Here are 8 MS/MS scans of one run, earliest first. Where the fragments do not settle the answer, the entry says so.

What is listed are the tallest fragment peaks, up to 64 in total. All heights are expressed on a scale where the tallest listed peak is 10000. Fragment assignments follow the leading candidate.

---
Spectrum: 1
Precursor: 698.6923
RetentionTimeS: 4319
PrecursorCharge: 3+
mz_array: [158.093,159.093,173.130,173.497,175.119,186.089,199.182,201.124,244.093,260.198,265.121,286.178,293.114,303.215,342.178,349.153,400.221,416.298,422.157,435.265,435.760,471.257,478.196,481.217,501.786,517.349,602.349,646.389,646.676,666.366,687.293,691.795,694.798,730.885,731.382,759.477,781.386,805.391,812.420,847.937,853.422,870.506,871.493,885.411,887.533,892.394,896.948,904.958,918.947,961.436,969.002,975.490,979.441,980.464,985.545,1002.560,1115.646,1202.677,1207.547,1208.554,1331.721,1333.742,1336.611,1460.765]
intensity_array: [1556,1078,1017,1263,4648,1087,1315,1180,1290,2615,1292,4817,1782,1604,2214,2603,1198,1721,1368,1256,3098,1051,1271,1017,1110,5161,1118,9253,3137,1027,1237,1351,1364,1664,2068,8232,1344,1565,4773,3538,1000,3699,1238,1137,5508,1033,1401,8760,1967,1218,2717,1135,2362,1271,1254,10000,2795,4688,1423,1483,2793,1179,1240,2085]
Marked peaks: 175.12 [y1+]; 303.22 [y2+]; 416.30 [y3+]; 517.35 [y4+]; 646.39 [y5+]; 759.48 [y6+]; 887.53 [y7+]; 1002.56 [y8+]; 501.79 [y8++]; 1115.65 [y9+]; 1202.68 [y10+]; 1331.72 [y11+]; 666.37 [y11++]; 1460.77 [y12+]; 730.89 [y12++]; 812.42 [y13++]; 847.94 [y14++]; 904.96 [y15++]; 286.18 [b2+]; 400.22 [b3+]; 471.26 [b4+]; 892.39 [b7+]; 979.44 [b8+]; 1207.55 [b10+]; 158.09 [y1-NH3+]; 870.51 [y7-NH3+]; 435.27 [y7-H2O++]; 435.76 [y7-NH3++]; 985.55 [y8-NH3+]; 961.44 [b8-H2O+]; 481.22 [b8-H2O++]; 173.13 [internal SL-CO]; 186.09 [internal NA]; 201.12 [internal SL]; 244.09 [internal DQ]; 265.12 [internal YE-CO]; 293.11 [internal YE]; 349.15 [internal NAY]; 422.16 [internal YEE]; 478.20 [internal NAYE]; 731.38 [y12++ isotope]; 1208.55 [b10+ isotope]
Suggested sequence: VK(+58.01)NAYEESLDQLETLKR 0.70 / another sequence or form 0.30

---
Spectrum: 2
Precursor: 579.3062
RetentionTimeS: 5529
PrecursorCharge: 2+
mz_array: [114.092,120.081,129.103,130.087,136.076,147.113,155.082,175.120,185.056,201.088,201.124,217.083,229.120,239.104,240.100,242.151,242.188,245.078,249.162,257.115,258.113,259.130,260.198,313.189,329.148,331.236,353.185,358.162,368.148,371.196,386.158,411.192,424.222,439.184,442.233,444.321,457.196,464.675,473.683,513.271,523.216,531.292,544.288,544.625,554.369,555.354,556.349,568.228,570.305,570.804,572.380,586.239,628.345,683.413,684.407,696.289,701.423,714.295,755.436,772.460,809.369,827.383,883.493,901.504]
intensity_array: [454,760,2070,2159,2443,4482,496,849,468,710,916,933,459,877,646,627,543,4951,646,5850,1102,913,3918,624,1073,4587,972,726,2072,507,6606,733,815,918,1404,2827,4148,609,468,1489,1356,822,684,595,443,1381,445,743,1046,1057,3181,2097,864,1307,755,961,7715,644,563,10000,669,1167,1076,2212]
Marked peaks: 147.11 [y1+]; 260.20 [y2+]; 331.24 [y3+]; 444.32 [y4+]; 572.38 [y5+]; 701.42 [y6+]; 772.46 [y7+]; 901.50 [y8+]; 257.12 [b2+]; 386.16 [b3+]; 457.20 [b4+]; 586.24 [b5+]; 714.30 [b6+]; 827.38 [b7+]; 129.10 [y1-H2O+]; 130.09 [y1-NH3+]; 242.19 [y2-H2O+]; 555.35 [y5-NH3+]; 683.41 [y6-H2O+]; 755.44 [y7-NH3+]; 883.49 [y8-H2O+]; 239.10 [b2-H2O+]; 368.15 [b3-H2O+]; 439.18 [b4-H2O+]; 568.23 [b5-H2O+]; 696.29 [b6-H2O+]; 809.37 [b7-H2O+]; 114.09 [a1+]; 229.12 [a2+]; 358.16 [a3+]; 570.31 [parent-H2O++]; 201.09 [internal EA]; 217.08 [internal DE-CO]; 242.15 [internal QL]; 245.08 [internal DE]; 313.19 [internal QLA]; 329.15 [internal AEQ]; 353.19 [internal EQL-H2O]; 371.20 [internal EQL]; 442.23 [internal AEQL]; 570.80 [parent-H2O++ isotope]
Suggested sequence: (+27.99)-LDEAEQLALK 0.45 / (+27.99)-LDEAEQIALK 0.45
Mass alone cannot separate the I and L versions.

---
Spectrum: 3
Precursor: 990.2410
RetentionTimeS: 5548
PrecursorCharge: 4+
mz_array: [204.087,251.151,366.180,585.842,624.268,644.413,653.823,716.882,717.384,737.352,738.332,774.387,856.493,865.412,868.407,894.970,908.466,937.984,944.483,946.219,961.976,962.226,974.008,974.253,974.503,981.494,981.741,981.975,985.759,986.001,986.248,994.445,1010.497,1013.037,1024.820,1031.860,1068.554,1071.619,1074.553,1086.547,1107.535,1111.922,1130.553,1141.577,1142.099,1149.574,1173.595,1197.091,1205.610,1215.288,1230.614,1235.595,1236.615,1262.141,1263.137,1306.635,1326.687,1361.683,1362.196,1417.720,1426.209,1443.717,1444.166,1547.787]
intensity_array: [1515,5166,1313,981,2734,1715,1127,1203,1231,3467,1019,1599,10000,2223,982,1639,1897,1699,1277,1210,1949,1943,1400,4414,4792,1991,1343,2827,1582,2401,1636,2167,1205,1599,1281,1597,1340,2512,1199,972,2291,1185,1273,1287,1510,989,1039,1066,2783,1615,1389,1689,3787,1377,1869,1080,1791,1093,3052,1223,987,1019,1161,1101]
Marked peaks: 644.41 [y6+]; 856.49 [y8+]; 1071.62 [y10+]; 585.84 [y11++]; 716.88 [y13++]; 1547.79 [y14+]; 774.39 [y14++]; 894.97 [y16++]; 1013.04 [y18++]; 1141.58 [y20++]; 1205.61 [y21++]; 1262.14 [y22++]; 1326.69 [y23++]; 1362.20 [y24++]; 908.47 [y24+++]; 1426.21 [y25++]; 1031.86 [y27+++]; 1074.55 [y28+++]; 1236.62 [y32+++]; 961.98 [y33++++]; 251.15 [b2+]; 366.18 [b3+]; 624.27 [b5+]; 737.35 [b6+]; 865.41 [b7+]; 994.45 [b8+]; 1107.54 [b9+]; 1235.60 [b10+]; 1306.64 [b11+]; 653.82 [b11++]; 1149.57 [b19++]; 1444.17 [b24++]; 1068.55 [y19-NH3++]; 1417.72 [y25-NH3++]; 1197.09 [b20-H2O++]; 974.25 [parent-CH4SO++++]; 985.76 [parent-H2O++++]; 986.00 [parent-NH3++++]; 717.38 [y13++ isotope]; 962.23 [y33++++ isotope]; 974.50 [parent-CH4SO++++ isotope]; 986.25 [parent-NH3++++ isotope]
Suggested sequence: LHDEEIQELQAQ(+0.98)IQEQHVQIDM(+15.99)DVSKPDLTAALR 0.85 / LHDEEIQELQAQIQ(+0.98)EQHVQIDM(+15.99)DVSKPDLTAALR 0.05
The site of the modification is ambiguous.
Theoretical neutral mass: 3956.9426 Da; Precursor error: -1.9 ppm

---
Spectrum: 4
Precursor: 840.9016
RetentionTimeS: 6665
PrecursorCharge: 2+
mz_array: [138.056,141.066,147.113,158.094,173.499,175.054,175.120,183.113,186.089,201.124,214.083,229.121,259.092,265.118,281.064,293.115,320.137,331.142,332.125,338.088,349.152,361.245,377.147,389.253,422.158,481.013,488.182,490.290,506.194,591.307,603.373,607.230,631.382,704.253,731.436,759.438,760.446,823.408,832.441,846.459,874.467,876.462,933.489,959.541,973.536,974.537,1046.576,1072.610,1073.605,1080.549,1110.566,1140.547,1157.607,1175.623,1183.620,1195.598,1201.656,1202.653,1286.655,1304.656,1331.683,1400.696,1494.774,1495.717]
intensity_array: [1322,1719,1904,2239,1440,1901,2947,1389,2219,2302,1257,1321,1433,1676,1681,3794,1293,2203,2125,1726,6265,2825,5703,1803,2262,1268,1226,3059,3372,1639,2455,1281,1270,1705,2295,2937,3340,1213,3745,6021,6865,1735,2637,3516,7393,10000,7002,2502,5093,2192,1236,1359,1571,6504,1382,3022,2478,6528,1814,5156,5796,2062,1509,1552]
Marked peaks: 147.11 [y1+]; 361.25 [y3+]; 490.29 [y4+]; 603.37 [y5+]; 731.44 [y6+]; 846.46 [y7+]; 959.54 [y8+]; 1046.58 [y9+]; 1175.62 [y10+]; 1304.66 [y11+]; 214.08 [b2+]; 377.15 [b3+]; 506.19 [b4+]; 1157.61 [y10-H2O+]; 1286.66 [y11-H2O+]; 488.18 [b4-H2O+]; 704.25 [b6-H2O+]; 186.09 [a2+]; 349.15 [a3+]; 422.16 [internal YEE]
Suggested sequence: (+27.99)-NAYEESLDQLETLK 0.80 / another sequence or form 0.20

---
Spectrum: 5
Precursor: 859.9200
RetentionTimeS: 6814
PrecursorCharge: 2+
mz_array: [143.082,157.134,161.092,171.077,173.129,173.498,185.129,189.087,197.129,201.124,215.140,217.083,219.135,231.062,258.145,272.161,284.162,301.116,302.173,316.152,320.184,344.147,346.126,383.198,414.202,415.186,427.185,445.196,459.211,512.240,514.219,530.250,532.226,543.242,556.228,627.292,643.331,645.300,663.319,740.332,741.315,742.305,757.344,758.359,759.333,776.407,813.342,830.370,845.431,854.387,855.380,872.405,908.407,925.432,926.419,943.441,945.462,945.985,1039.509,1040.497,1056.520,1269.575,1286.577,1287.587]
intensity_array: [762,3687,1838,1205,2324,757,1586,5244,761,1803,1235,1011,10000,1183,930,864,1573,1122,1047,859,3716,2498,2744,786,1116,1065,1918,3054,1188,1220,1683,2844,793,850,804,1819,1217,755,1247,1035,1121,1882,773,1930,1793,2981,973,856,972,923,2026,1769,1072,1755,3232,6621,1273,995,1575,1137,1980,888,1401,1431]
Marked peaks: 219.14 [y2+]; 320.18 [y3+]; 663.32 [y6+]; 776.41 [y7+]; 185.13 [b2+]; 272.16 [b3+]; 530.25 [b5+]; 643.33 [b6+]; 758.36 [b7+]; 872.41 [b8+]; 943.44 [b9+]; 1056.52 [b10+]; 1286.58 [b12+]; 201.12 [y2-H2O+]; 302.17 [y3-H2O+]; 383.20 [b4-H2O+]; 512.24 [b5-H2O+]; 854.39 [b8-H2O+]; 855.38 [b8-NH3+]; 925.43 [b9-H2O+]; 926.42 [b9-NH3+]; 157.13 [a2+]; 161.09 [internal TS-CO]; 171.08 [internal TS-H2O]; 189.09 [internal TS]; 197.13 [internal IT-H2O]; 215.14 [internal IT]; 217.08 [internal SE]; 231.06 [internal N(+0.98)D]; 301.12 [internal DNA]; 344.15 [internal LN(+0.98)D]; 346.13 [internal SEE]; 414.20 [internal LDNA]; 415.19 [internal ALN(+0.98)D]; 445.20 [internal N(+0.98)DIT]; 459.21 [internal ISEE]; 1287.59 [b12+ isotope]
Suggested sequence: AISEELDNALN(+0.98)DITSL 0.95
Theoretical neutral mass: 1717.8258 Da; Precursor error: -0.2 ppm; Source protein: Tropomyosin 2 (TPM2, A0A8D0ZN20); Species: Sus scrofa

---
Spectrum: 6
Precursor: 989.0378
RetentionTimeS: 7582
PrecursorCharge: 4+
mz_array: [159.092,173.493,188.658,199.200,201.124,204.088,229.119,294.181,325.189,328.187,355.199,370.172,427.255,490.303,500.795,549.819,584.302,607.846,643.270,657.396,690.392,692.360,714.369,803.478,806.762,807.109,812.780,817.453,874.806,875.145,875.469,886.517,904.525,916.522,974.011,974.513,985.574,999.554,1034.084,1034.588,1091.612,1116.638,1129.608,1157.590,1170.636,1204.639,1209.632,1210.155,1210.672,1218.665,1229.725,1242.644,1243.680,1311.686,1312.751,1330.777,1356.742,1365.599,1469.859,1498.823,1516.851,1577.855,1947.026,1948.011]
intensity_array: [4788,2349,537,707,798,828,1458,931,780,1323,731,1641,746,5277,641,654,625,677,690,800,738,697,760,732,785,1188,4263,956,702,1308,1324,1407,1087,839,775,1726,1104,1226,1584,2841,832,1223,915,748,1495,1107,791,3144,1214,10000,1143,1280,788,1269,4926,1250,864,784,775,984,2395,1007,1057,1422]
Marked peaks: 294.18 [y2+]; 490.30 [y4+]; 803.48 [y7+]; 904.53 [y8+]; 1242.64 [y11+]; 1034.08 [y19++]; 1218.67 [y23++]; 812.78 [y23+++]; 1311.69 [y24++]; 874.81 [y24+++]; 229.12 [b2+]; 328.19 [b3+]; 427.26 [b4+]; 817.45 [b8+]; 916.52 [b9+]; 1116.64 [b11+]; 1229.73 [b12+]; 1330.78 [b13+]; 1516.85 [b14+]; 886.52 [y8-H2O+]; 1210.16 [y23-NH3++]; 999.55 [b10-H2O+]; 549.82 [b11-H2O++]; 1312.75 [b13-H2O+]; 1498.82 [b14-H2O+]; 201.12 [a2+]; 370.17 [internal PGTN]; 159.09 [Imm-W]; 875.15 [y24+++ isotope]; 1034.59 [y19++ isotope]
Suggested sequence: VEVVPGHVVTVLTWPGTNPTLSSILLNSHTDVVPVFK via the M+1 peak 0.60 / VEVVPGHVVTVLTWPGTN(+0.98)PTLSSILLNSHTDVVPVFK 0.25 / another sequence or form 0.15

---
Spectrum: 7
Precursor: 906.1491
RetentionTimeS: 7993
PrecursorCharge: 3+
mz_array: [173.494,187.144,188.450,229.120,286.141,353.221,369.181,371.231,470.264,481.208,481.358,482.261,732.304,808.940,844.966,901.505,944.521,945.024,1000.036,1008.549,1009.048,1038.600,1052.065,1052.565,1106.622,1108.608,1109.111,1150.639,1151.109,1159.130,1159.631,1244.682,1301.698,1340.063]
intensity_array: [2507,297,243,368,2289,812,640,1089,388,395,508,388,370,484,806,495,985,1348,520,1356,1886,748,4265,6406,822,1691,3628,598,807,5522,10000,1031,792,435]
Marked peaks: 470.26 [y4+]; 808.94 [y13++]; 944.52 [y16++]; 1009.05 [y17++]; 1052.57 [y18++]; 1109.11 [y19++]; 1159.63 [y20++]; 1244.68 [y22++]; 229.12 [b2+]; 286.14 [b3+]; 1000.04 [y17-H2O++]; 1150.64 [y20-H2O++]; 1151.11 [y20-NH3++]; 482.26 [b5-H2O+]; 945.02 [y16++ isotope]
Suggested sequence: IDGITLSQ(+0.98)SLAIIEYLEETRPTPR 0.50 / IDGITLSQSLAIIEYLEETRPTPR via the M+1 peak 0.10 / another sequence or form 0.40
The extra dalton could be deamidation or an isotope peak.

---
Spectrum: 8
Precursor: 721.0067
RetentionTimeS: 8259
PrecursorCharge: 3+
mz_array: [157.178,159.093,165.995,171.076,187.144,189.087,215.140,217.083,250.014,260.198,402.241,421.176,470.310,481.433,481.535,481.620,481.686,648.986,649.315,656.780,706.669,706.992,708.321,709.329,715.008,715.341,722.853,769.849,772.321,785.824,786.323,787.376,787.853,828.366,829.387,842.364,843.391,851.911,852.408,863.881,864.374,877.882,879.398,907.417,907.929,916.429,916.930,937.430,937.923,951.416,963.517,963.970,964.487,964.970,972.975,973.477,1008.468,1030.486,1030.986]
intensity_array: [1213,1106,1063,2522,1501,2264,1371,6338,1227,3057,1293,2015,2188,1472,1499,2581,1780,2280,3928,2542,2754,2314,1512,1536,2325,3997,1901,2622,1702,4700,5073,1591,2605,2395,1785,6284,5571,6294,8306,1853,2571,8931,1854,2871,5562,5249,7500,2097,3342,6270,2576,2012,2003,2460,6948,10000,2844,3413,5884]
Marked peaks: 260.20 [y2+]; 963.52 [y8+]; 851.91 [y14++]; 916.43 [y15++]; 972.98 [y16++]; 648.99 [y16+++]; 1030.49 [y17++]; 217.08 [b2+]; 843.39 [y14-NH3++]; 907.42 [y15-H2O++]; 963.97 [y16-H2O++]; 189.09 [a2+]; 715.01 [parent-H2O+++]; 649.32 [y16+++ isotope]; 715.34 [parent-H2O+++ isotope]; 852.41 [y14++ isotope]; 916.93 [y15++ isotope]; 973.48 [y16++ isotope]; 1030.99 [y17++ isotope]
Suggested sequence: TDLEMQIESLNEELAFLK with a calcium ion in place of two protons (+37.947 Da) (unlocalised) 0.40 / another sequence or form 0.60

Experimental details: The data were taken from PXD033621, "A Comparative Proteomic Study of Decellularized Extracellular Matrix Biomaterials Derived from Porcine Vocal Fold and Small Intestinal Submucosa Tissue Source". The sample was taken from Sus scrofa. Vocal fold dECM made by NaCl lysis, nuclease and isopropanol washes, then cryomilling. Lysates run as a single stacking gel band, reduced with DTT, alkylated with iodoacetic acid, trypsin digested. Nano-LC C18 3 h gradient, Orbitrap Fusion, HCD top speed. Sample details: material: vocal fold; treatment: decellularized. The peptides result from digestion with trypsin. The instrument in this experiment was Orbitrap Fusion.